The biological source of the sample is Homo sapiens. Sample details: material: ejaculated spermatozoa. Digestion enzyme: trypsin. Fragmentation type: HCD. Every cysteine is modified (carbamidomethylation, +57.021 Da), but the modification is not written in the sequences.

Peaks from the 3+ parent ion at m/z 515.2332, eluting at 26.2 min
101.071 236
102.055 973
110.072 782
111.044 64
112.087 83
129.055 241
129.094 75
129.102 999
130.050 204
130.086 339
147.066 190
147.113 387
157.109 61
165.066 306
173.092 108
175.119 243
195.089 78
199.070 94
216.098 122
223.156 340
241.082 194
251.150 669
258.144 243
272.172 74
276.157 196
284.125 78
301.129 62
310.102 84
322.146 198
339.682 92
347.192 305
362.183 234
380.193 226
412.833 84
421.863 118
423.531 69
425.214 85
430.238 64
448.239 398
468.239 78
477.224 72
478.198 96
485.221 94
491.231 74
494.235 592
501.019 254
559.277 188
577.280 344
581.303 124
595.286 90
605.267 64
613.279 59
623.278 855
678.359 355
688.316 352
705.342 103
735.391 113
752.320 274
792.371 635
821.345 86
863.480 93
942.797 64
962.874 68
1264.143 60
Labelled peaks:
147.113	y1 +K
276.157	y2 +E
347.192	y3 +A
448.239	y4 +T
577.280	y5 +E
705.342	y6 +Q
792.371	y7 +S
251.150	b2 +HL
380.193	b3 +E
494.235	b4 +N
623.278	b5 +E
752.320	b6 +E
129.102	y1-H2O
130.086	y1-NH3
258.144	y2-H2O
559.277	y5-H2O
688.316	y6-NH3
362.183	b3-H2O
605.267	b5-H2O
821.345	b7-H2O
223.156	a2
595.286	a5
173.092	internal TA
216.098	internal SQ
101.071	imm. Q
102.055	imm. E
110.072	imm. H
Candidates, best first: {"HLENEESQETAEK": "99%"}
PTMs: none; Elemental formula: C62H98N18O28; Monoisotopic mass: 1542.6798 Da; Mass error: -1.3 ppm; Share of listed intensity explained: 70%; Backbone bonds with an ion: 11 of 12; Organism: Homo sapiens